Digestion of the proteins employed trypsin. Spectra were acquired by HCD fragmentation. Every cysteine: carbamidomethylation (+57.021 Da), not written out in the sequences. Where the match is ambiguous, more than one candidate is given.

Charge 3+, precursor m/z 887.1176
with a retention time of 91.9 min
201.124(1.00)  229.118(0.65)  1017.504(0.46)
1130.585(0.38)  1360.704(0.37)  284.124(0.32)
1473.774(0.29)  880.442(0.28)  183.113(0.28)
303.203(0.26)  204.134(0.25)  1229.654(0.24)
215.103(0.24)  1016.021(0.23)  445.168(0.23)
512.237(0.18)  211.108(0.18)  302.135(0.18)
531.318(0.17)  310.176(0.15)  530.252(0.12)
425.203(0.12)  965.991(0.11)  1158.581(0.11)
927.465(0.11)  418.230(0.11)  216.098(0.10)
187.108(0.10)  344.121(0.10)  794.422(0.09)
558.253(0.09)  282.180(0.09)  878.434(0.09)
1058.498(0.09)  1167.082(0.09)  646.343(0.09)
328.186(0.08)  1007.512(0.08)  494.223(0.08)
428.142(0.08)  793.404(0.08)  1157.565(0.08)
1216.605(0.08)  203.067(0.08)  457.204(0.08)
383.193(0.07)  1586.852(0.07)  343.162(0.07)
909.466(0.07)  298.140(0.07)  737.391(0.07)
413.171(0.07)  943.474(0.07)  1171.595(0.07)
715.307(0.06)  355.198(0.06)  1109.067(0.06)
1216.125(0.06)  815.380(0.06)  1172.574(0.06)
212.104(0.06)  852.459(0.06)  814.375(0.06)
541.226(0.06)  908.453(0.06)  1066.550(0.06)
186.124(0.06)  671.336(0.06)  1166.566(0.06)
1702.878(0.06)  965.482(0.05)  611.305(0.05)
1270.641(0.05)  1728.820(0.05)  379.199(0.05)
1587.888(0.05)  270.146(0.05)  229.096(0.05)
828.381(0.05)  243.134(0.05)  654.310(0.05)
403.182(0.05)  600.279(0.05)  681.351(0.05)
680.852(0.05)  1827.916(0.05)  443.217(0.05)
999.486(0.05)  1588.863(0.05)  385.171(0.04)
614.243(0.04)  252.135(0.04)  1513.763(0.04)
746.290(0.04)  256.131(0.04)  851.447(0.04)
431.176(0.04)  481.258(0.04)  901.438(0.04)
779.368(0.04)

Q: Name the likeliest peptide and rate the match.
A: EVVDSVTNNDIIMVLHSFDLDVGK (99%)

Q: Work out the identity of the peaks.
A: 186.12 (y2-H2O), 187.11 (y2-NH3), 201.12 (a2), 203.07 (internal-DS), 204.13 (y2), 211.11 (b2-H2O), 215.10 (internal-VD), 216.10 (internal-TN), 229.10 (internal-NN), 229.12 (b2), 284.12 (internal-VDS-H2O), 302.14 (internal-VDS), 303.20 (y3), 310.18 (b3-H2O), 328.19 (b3), 343.16 (internal-NDI), 344.12 (internal-NND), 403.18 (internal-DSVT), 418.23 (y4), 425.20 (b4-H2O), 443.22 (b4), 445.17 (internal-TNND), 457.20 (internal-NNDI), 481.26 (internal-MVLH), 512.24 (b5-H2O), 530.25 (b5), 531.32 (y5), 611.31 (b6-H2O), 646.34 (y6), 680.85 (y12 2+), 681.35 (y12 2+ 13C), 737.39 (y13 2+), 793.40 (y7), 851.45 (y15 2+), 880.44 (y8), 908.45 (y16 2+), 965.48 (y17 2+), 965.99 (y17 2+ 13C), 999.49 (y9-H2O), 1007.51 (b18 2+), 1016.02 (y18 2+), 1017.50 (y9), 1109.07 (y20 2+), 1130.59 (y10), 1157.57 (y21-H2O 2+), 1166.57 (y21 2+), 1216.13 (y22 2+), 1229.65 (y11), 1360.70 (y12), 1473.77 (y13), 1586.85 (y14)

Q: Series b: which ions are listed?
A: b2, b3, b4, b5 and b18.